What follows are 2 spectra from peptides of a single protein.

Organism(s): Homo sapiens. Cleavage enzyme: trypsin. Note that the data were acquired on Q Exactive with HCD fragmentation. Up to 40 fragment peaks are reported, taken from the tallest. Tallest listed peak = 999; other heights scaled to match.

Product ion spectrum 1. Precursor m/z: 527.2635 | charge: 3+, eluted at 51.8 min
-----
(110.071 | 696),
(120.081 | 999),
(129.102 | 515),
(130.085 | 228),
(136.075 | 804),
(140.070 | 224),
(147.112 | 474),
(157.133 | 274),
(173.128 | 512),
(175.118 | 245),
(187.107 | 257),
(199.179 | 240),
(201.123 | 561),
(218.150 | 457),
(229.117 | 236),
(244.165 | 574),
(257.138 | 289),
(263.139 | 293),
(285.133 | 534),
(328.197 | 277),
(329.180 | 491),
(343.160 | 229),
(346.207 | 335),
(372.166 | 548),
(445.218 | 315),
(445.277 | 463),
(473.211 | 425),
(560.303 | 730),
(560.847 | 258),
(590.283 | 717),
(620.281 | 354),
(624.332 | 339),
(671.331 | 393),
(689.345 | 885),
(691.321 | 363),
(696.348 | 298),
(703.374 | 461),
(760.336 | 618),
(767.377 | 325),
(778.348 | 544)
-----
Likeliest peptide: TSFHFASLEDVQAK 0.99
What each peak is: imm(H) 110.071; imm(F) 120.081; y1-H2O 129.102; y1-NH3 130.085; y1 147.112; y2-NH3 201.123; y2 218.150; FH-CO internal 257.138; FH internal 285.133; y3-H2O 328.197; y3-NH3 329.180; DVQ internal 343.160; y3 346.207; SFH internal 372.166; a4 445.218; y4 445.277; b4 473.211; y5 560.303; b5 620.281; y6-H2O 671.331; y6 689.345; b6 691.321; y12(2+) 696.348; b7-H2O 760.336; b7 778.348

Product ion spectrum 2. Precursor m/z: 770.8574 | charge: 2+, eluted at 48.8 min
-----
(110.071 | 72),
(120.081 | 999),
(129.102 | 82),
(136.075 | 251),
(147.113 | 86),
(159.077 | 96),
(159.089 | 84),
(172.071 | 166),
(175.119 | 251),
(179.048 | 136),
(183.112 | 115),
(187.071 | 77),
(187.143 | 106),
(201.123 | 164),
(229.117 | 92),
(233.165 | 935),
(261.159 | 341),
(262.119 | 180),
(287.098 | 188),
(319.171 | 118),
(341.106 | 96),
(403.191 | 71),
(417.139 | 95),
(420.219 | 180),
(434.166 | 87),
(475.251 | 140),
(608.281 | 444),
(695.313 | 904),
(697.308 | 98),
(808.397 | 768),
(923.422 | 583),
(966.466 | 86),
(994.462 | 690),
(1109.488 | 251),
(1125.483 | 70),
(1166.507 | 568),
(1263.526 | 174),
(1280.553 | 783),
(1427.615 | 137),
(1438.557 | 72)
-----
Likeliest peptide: IFNGDADLSGMTGSR 0.99
What each peak is: imm(F) 120.081; TG internal 159.077; NG internal 172.071; y1 175.119; LS-H2O internal 183.112; DA internal 187.071; LS internal 201.123; DL internal 229.117; a2 233.165; b2 261.159; FN internal 262.119; NGD internal 287.098; y3 319.171; y4-NH3 403.191; y4 420.219; FNGD internal 434.166; y6 608.281; y7 695.313; y8 808.397; y9 923.422; y10 994.462; y11 1109.488; y12 1166.507; y13-NH3 1263.526; y13 1280.553; y14 1427.615

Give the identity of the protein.
Serpin B3 (SERPINB3, P29508).

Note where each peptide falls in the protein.
TSFHFASLEDVQAK (217-230), IFNGDADLSGMTGSR (307-321).

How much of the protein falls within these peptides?
7% (29 of 390 residues).